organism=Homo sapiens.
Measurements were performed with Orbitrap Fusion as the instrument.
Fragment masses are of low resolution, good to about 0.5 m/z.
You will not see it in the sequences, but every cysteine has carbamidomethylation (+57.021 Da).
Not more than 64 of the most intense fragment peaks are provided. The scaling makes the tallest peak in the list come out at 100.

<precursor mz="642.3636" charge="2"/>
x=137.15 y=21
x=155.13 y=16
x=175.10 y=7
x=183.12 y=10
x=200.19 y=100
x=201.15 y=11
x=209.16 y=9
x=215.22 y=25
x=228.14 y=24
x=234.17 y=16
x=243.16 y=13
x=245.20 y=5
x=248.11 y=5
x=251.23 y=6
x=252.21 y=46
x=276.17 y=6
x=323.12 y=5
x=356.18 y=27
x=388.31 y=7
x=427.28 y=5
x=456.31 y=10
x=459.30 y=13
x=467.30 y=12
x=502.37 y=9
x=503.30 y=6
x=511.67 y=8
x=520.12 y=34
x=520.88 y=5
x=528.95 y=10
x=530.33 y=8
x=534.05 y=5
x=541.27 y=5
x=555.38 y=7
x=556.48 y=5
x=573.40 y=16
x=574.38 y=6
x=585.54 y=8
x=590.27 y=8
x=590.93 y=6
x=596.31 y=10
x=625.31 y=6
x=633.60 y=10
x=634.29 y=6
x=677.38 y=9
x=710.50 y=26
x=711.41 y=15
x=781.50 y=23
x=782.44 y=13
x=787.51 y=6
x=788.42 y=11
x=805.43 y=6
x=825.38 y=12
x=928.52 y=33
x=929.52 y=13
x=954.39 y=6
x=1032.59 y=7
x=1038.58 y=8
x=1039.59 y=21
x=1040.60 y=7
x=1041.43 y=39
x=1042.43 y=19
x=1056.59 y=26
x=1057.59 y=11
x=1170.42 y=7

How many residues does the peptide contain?
Peptide length = 11 residues.

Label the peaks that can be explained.
200.19 -> a2, 252.21 -> y2, 928.52 -> y8, 356.18 -> b3, 1056.59 -> y9, 710.50 -> y6, 228.14 -> b2, 781.50 -> y7, 1039.59 -> y9-NH3, 137.15 -> y1-H2O, 573.40 -> y5, 155.13 -> y1, 234.17 -> y2-H2O, 711.41 -> b6, 782.44 -> b7, 929.52 -> y8 isotope, 1057.59 -> y9 isotope, 528.95 -> y9++, 633.60 -> prec-H2O++, 502.37 -> y4, 585.54 -> y10++, 1038.58 -> y9-H2O, 1032.59 -> b9, 388.31 -> y3, 1040.60 -> y9-NH3 isotope, 555.38 -> y5-H2O, 574.38 -> b5, 503.30 -> b4

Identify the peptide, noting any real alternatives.
NIQFAHANK(+8)PK(+8)
Probability: 99%

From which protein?
Elongin-A (ELOA, Q14241), residues 647 to 657.